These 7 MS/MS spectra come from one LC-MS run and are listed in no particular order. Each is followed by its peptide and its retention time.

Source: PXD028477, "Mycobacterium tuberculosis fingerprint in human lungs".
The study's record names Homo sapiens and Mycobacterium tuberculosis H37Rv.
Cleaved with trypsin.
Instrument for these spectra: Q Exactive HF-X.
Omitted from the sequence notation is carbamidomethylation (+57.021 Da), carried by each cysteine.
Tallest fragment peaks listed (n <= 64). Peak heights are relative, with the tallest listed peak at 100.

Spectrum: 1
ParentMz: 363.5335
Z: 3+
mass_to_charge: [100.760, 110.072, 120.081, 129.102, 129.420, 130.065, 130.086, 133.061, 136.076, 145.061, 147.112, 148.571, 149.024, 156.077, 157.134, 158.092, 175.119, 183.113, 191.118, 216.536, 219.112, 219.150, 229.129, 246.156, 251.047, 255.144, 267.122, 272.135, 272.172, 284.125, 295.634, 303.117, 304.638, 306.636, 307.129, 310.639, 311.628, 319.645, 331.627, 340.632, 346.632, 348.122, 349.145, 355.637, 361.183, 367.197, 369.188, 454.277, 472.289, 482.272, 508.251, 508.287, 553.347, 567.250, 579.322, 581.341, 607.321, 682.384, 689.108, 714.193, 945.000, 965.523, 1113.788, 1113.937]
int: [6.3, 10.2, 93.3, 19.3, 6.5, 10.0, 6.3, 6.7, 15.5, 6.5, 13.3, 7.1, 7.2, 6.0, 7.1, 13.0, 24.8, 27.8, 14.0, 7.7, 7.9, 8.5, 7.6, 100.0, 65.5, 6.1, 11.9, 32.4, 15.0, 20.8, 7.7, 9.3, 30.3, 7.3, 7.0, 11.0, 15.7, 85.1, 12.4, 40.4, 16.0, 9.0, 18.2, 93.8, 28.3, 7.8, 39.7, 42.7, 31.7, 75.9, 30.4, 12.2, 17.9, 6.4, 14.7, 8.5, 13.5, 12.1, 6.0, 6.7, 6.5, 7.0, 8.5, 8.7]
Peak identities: 175.119 is y1, 246.156 is y2, 361.183 is y3, 508.251 is y4, 607.321 is y5, 272.135 is b2, 369.188 is b3, 482.272 is b4, 581.341 is b5, 158.092 is y1-NH3, 229.129 is y2-NH3, 454.277 is a4, 553.347 is a5, 120.081 is imm(F)
Top hit: RDPLVFDAR
Confidence: 0.99
tR = 28.4 min

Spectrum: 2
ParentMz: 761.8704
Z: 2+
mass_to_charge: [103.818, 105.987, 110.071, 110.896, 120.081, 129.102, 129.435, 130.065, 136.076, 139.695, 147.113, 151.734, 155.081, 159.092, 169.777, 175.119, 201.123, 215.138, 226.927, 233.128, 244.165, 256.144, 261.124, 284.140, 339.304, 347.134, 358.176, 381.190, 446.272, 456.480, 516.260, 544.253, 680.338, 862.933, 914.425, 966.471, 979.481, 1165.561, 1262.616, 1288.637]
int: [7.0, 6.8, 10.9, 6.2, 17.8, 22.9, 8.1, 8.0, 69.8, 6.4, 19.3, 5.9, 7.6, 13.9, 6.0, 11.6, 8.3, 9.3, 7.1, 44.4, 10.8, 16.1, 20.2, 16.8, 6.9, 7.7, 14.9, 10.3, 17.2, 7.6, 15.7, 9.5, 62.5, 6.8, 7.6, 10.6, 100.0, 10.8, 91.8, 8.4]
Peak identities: 175.119 is y1, 446.272 is y4, 979.481 is y9, 1165.561 is y10, 1262.616 is y11, 680.338 is y12 2+, 261.124 is b2, 358.176 is b3, 544.253 is b4, 233.128 is a2, 516.260 is a4, 201.123 is int. SL, 256.144 is int. PW-CO, 284.140 is int. PW, 381.190 is int. PPW, 136.076 is imm(Y), 159.092 is imm(W)
Top hit: YPPWPASYDASLR
Confidence: 0.99
tR = 51.3 min

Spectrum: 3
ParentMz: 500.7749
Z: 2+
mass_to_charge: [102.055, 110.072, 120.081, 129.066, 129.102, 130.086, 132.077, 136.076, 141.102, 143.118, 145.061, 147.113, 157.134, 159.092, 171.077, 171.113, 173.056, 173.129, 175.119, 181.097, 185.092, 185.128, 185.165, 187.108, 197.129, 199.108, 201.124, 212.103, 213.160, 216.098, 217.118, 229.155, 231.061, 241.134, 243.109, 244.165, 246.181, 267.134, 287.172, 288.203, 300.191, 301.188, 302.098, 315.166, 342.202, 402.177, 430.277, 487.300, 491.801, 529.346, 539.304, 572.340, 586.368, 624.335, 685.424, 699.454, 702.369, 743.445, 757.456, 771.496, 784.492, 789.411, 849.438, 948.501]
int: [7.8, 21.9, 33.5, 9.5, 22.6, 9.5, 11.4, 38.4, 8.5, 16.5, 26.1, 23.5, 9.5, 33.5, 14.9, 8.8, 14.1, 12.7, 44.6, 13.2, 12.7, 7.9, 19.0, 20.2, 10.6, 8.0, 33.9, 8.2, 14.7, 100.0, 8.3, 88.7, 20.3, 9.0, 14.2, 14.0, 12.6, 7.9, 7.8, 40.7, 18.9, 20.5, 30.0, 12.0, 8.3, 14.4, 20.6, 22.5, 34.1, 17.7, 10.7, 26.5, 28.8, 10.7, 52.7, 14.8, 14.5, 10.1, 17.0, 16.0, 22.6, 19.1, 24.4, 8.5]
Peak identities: 175.119 is y1, 288.203 is y2, 487.300 is y4, 586.368 is y5, 699.454 is y6, 231.061 is b2, 302.098 is b3
Top hit: DDALVAQLR
Confidence: 0.99
tR = 37.6 min

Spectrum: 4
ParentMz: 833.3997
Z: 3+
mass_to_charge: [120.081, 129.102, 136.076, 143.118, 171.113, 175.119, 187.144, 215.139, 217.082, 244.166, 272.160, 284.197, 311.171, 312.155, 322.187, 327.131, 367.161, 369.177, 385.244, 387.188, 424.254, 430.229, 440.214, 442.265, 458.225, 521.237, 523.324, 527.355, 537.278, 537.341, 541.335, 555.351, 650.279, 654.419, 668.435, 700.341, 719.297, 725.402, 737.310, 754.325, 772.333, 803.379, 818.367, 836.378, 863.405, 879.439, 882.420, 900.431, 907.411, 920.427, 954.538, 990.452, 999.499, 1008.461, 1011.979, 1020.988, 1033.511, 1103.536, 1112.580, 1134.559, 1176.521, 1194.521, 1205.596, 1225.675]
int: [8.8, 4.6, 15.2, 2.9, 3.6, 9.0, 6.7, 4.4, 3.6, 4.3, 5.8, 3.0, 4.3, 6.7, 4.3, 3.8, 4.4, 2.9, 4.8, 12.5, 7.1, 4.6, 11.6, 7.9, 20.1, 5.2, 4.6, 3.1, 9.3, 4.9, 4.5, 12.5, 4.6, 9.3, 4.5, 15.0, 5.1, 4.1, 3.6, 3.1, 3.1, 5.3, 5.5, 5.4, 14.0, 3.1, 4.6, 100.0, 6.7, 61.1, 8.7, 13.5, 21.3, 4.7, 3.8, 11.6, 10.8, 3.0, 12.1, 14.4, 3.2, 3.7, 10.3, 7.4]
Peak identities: 175.119 is y1, 322.187 is y2, 537.278 is y4, 700.341 is y5, 863.405 is y6, 920.427 is y7, 1033.511 is y8, 1134.559 is y9, 1205.596 is y10, 1020.988 is y19 2+, 217.082 is b2, 387.188 is b4, 458.225 is b5, 1194.521 is b13, 1011.979 is y19-H2O 2+, 312.155 is b3-H2O, 369.177 is b4-H2O, 440.214 is b5-H2O, 1176.521 is b13-H2O, 430.229 is a5, 187.144 is int. TL-CO, 215.139 is int. TL, 272.160 is int. TLG, 367.161 is int. PGPD, 385.244 is int. VATL, 521.237 is int. PGPGPD, 120.081 is imm(F), 136.076 is imm(Y)
Top hit: DTLGAPGPGPDESVATLGYYSQFR
Confidence: 0.99
Likely also present: GIISALLVPPETEEAK/2 at m/z 833.97, with 171.113 is b2, 284.197 is b3, 442.265 is b5, 555.351 is b6, 668.435 is b7, 803.379 is y7, 900.431 is y8, 999.499 is y9, 1112.580 is y10, 1225.675 is y11
tR = 63.4 min

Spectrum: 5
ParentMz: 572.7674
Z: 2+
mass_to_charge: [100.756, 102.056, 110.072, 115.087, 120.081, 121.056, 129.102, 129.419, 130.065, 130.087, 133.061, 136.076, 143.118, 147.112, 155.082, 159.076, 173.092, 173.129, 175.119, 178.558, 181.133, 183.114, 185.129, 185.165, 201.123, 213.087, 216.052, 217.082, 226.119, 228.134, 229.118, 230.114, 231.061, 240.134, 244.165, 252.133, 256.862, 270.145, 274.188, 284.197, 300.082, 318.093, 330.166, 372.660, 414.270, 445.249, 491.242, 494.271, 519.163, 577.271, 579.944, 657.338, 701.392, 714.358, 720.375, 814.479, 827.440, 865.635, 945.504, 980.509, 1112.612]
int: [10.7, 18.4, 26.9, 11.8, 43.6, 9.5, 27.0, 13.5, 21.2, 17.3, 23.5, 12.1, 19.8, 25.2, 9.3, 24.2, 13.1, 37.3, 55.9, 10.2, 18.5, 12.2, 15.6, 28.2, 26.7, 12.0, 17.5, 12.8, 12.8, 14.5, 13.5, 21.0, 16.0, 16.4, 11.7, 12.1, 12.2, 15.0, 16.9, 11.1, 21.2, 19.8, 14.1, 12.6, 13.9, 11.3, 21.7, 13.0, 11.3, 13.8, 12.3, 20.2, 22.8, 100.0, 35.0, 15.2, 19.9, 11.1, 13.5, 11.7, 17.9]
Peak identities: 175.119 is y1, 494.271 is y4, 657.338 is y5, 714.358 is y6, 827.440 is y7, 231.061 is b2, 318.093 is b3, 300.082 is b3-H2O, 120.081 is imm(F), 136.076 is imm(Y)
Top hit: DDSLGYFATR
Confidence: 0.99
tR = 42.5 min

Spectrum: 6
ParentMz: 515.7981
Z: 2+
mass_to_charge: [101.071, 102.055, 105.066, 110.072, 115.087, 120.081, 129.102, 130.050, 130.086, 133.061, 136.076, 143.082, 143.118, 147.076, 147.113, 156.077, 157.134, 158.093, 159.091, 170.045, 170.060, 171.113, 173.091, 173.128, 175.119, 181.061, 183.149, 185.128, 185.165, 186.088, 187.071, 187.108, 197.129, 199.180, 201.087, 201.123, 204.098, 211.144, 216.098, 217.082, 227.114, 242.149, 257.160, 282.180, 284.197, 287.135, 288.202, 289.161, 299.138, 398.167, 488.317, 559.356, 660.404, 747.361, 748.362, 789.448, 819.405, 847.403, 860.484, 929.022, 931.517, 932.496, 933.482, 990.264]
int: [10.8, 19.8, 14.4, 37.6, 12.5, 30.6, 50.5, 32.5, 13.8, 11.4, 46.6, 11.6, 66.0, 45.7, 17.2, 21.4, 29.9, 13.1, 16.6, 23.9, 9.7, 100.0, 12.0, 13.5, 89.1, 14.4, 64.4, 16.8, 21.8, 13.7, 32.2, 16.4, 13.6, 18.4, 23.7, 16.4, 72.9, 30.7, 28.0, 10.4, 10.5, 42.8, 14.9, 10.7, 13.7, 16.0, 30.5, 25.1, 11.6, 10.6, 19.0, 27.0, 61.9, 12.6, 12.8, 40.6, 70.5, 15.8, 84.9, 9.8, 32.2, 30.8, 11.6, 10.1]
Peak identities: 175.119 is y1, 288.202 is y2, 488.317 is y4, 559.356 is y5, 660.404 is y6, 789.448 is y7, 860.484 is y8, 931.517 is y9, 171.113 is b2, 242.149 is b3, 158.093 is y1-NH3, 143.118 is a2, 102.055 is imm(E)
Top hit: VAAETATVLR
Confidence: 0.99
tR = 23.4 min

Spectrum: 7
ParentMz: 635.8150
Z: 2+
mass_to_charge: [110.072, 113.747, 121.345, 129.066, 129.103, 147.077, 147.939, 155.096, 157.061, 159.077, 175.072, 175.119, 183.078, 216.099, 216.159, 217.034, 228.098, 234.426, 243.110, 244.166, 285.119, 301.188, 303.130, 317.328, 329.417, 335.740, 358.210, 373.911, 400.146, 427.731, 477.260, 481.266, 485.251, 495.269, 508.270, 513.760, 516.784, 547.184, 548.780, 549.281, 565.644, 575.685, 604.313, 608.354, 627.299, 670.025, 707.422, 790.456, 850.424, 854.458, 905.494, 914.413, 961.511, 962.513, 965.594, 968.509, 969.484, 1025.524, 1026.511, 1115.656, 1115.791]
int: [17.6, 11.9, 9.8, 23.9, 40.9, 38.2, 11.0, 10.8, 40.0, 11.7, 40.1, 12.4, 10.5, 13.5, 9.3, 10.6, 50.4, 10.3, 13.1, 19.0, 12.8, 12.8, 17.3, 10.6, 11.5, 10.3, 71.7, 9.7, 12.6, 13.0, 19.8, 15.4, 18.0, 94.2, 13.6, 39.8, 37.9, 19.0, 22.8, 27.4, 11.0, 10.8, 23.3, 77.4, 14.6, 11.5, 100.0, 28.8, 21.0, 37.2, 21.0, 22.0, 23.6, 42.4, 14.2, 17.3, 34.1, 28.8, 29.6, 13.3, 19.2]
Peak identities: 244.166 is y2, 301.188 is y3, 358.210 is y4, 495.269 is y5, 608.354 is y6, 707.422 is y7, 854.458 is y8, 427.731 is y8 2+, 968.509 is y9, 1025.524 is y10, 548.780 is y11 2+, 175.072 is b2, 303.130 is b4, 129.103 is y1-H2O, 790.456 is y8-CH4SO, 516.784 is y11-CH4SO 2+, 157.061 is b2-H2O, 228.098 is b3-H2O, 285.119 is b4-H2O, 400.146 is b5-NH3, 547.184 is b6-NH3, 147.077 is a2, 627.299 is prec-NH3 2+, 129.066 is int. AG, 159.077 is int. SA, 216.099 is int. SAG, 243.110 is int. AGN, 110.072 is imm(H), 549.281 is y11 2+ isotope
Top hit: SSAGNM[Oxidation]VIHGGPK
Confidence: 0.99
tR = 14.0 min